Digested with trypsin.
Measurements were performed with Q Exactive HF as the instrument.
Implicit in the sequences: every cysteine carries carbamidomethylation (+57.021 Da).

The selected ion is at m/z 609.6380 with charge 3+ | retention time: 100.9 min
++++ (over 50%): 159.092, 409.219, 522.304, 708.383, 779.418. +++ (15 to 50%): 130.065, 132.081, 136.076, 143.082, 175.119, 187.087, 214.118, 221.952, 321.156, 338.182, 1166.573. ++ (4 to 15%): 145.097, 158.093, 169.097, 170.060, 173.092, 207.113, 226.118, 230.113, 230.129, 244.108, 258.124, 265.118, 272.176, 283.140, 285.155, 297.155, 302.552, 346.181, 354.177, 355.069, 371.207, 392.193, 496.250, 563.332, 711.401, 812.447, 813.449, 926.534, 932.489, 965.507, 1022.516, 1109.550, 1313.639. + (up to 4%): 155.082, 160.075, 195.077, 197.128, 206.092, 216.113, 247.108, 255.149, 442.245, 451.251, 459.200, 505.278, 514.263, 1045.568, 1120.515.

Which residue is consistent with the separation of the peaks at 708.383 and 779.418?
The gap is 71.035, which matches alanine (A), residue mass 71.037.

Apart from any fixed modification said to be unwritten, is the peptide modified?
None.

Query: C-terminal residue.
Arginine, R.

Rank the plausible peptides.
AAAATQFGSGWAWLAYR 99%

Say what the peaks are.
136.076	imm(Y)
143.082	b(2)
145.097	internal-AT-CO
155.082	internal-AT-H2O
158.093	y(1)-NH3
159.092	imm(W)
173.092	internal-AT
175.119	y(1)
214.118	b(3)
216.113	internal-GW-CO
230.113	internal-TQ
230.129	internal-WA-CO
244.108	internal-GW
258.124	internal-WA
285.155	b(4)
321.156	y(2)-NH3
338.182	y(2)
346.181	y(5)-NH3 2+
371.207	internal-AWL
392.193	y(3)-NH3
409.219	y(3)
442.245	internal-AWLA
496.250	b(6)-H2O
505.278	y(4)-NH3
514.263	b(6)
522.304	y(4)
708.383	y(5)
779.418	y(6)
965.507	y(7)
1022.516	y(8)
1109.550	y(9)
1166.573	y(10)
1313.639	y(11)

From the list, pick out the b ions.
b2, b3, b4 and b6.

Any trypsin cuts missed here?
None present.

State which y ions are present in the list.
y1, y2, y3, y4, y5, y6, y7, y8, y9, y10 and y11.

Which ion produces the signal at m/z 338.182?
That peak, m/z 338.182, is y(2): the last 2 residues (YR), charge 1+.